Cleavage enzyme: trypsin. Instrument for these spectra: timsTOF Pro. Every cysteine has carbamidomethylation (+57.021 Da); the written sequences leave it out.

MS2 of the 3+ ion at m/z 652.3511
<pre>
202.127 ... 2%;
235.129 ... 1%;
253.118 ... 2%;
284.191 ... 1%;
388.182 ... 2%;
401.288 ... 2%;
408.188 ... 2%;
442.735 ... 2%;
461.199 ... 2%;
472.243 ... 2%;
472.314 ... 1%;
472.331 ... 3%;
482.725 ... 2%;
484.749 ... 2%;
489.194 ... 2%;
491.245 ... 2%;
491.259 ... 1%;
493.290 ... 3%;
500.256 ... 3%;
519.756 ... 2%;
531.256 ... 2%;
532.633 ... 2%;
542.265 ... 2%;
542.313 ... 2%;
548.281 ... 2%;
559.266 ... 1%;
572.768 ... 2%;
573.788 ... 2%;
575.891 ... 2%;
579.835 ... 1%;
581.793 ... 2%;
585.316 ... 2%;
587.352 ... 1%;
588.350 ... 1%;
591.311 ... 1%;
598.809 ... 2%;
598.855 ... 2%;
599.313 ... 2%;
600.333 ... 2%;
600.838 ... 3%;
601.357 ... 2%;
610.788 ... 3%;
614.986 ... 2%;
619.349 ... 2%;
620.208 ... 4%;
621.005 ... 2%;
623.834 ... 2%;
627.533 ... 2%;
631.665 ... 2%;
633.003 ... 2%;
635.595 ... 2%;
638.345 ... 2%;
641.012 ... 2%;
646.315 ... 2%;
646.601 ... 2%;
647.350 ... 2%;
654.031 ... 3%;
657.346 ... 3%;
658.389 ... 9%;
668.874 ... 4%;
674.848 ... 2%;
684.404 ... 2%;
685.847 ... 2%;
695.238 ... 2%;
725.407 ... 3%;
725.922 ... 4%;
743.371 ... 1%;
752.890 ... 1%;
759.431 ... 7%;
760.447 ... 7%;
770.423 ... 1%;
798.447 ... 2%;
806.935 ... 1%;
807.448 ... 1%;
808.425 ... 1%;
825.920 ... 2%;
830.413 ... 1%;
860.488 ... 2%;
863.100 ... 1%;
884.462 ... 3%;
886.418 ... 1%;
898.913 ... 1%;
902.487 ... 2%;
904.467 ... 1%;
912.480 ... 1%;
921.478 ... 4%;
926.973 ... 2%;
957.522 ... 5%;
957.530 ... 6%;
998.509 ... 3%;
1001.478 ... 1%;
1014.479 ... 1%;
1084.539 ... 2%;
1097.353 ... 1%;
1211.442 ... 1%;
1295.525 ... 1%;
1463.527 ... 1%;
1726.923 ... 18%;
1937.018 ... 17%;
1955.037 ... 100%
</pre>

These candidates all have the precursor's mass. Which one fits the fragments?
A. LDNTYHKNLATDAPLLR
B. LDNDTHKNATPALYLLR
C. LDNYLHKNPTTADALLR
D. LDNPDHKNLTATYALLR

C (LDNYLHKNPTTADALLR). Matches (b and y ions) = 6 for A, 4 for B, 18 for C and 5 for D.

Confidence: almost certain
Identified fragments:
401.288,y3
442.735,b7 2+
472.331,y4
489.194,b4-NH3
491.245,b8-NH3 2+
493.290,internal LHKN
548.281,b9 2+
587.352,y5
598.809,b10 2+
600.333,y11 2+
600.838,y11 2+ isotope
658.389,y6
668.874,y12 2+
725.407,y13 2+
759.431,y7
806.935,y14 2+
825.920,b15-NH3 2+
860.488,y8
884.462,b7
912.480,y16-H2O 2+
921.478,y16 2+
957.530,y9
998.509,b8
1726.923,y15
1955.037,precursor